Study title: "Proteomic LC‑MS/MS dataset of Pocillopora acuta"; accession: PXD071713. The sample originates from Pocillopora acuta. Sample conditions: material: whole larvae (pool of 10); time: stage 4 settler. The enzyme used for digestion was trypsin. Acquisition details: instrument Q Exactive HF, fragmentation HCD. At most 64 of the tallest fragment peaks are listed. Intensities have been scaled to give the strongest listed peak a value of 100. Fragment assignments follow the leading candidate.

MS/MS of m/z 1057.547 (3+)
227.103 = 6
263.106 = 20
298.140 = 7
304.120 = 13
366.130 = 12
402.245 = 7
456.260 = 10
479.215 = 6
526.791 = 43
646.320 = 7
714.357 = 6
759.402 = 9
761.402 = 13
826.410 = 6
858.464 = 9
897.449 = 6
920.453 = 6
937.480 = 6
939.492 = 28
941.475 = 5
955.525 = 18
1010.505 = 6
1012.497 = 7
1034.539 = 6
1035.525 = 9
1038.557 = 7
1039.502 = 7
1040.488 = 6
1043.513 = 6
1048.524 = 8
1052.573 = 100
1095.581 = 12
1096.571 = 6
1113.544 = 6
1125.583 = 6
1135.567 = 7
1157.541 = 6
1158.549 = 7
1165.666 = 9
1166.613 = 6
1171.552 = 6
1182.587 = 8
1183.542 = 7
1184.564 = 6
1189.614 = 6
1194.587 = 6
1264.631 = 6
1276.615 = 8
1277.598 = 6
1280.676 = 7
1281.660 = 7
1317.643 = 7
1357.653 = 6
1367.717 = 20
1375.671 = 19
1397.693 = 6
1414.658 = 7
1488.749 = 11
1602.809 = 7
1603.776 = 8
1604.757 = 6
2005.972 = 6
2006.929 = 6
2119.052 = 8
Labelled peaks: 402.245: y(3) +INR, 646.320: y(5) +ED, 759.402: y(6) +I, 858.464: y(7) +V, 955.525: y(8) +P, 1052.573: y(9) +P, 526.791: y(9)++, 1165.666: y(10) +L, 1280.676: y(11) +D, 1367.717: y(12) +S, 366.130: b(3) +SYD, 479.215: b(4) +I, 1113.544: b(11), 1276.615: b(12) +Y, 1375.671: b(13) +V, 1488.749: b(14) +I, 1603.776: b(15) +D, 2005.972: b(19), 2119.052: b(20) +L, 939.492: y(17)-NH3++, 1281.660: y(24)-NH3++, 1357.653: b(13)-H2O
Top candidate: SYDILANAGAHYVIDSISDLPPVIEDINR [90%]
Chemical formula: C141H220N36O47
Monoisotopic mass: 3169.5932 Da
Explained intensity: 54%
Backbone bonds with an ion: 16 of 28
Neutral mass: 3169.619 Da
Order not shown by the fragments: S1-D3, L5-H11, S16-I17, E25-D26, I27-R29